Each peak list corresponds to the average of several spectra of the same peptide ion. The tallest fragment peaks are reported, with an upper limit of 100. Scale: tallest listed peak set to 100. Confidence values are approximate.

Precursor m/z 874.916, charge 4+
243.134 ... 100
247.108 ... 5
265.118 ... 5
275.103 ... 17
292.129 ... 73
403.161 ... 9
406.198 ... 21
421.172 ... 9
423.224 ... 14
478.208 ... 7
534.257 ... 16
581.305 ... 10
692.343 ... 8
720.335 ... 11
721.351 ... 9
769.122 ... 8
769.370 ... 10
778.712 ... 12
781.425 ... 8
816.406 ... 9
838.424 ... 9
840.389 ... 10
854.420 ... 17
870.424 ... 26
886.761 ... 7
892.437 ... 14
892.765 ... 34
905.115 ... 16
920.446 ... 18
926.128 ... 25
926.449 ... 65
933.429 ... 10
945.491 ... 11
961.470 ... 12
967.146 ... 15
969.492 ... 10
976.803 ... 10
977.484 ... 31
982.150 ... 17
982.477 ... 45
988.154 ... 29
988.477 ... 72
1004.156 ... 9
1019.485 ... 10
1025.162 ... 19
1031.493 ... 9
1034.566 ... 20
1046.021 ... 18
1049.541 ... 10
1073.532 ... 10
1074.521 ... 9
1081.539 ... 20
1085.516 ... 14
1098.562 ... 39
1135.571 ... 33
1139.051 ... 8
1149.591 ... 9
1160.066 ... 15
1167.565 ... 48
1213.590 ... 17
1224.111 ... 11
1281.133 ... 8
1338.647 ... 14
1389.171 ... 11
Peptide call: LEYQWTN(+0.98)NIGDAHTIGTRPDN(+0.98)GM(+15.99)LSLGVSYR (0.80) or LEYQWTNN(+0.98)IGDAHTIGTRPDN(+0.98)GM(+15.99)LSLGVSYR (0.20)
Same sequence; the site is what is uncertain.
Organism: Escherichia coli
Assignments (top candidate):
243.134: b2
292.129: int. YQ
988.477: y27+++
926.449: y26+++
1167.565: y22++
1098.562: y10
892.765: y25+++
1135.571: y22-CH4SO++
977.484: y18++
870.424: y16++
406.198: b3
1081.539: y20++
1034.566: y10-CH4SO
1046.021: y19++
1213.590: y11
854.420: y24+++
534.257: b4
1338.647: y25++
1085.516: y29+++
778.712: y22+++
945.491: y18-CH4SO++
1224.111: y23++
720.335: b5
1389.171: y26++
1049.541: y20-CH4SO++
581.305: y5
838.424: y16-CH4SO++
816.406: y23+++
403.161: int. WTN(+0.98)
1149.591: y11-CH4SO
421.172: int. EYQ
1281.133: y24++
692.343: a5
781.425: y7
1139.051: y21++
478.208: int. YQW

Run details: Species sampled: Escherichia coli. Fragmentation was done with HCD.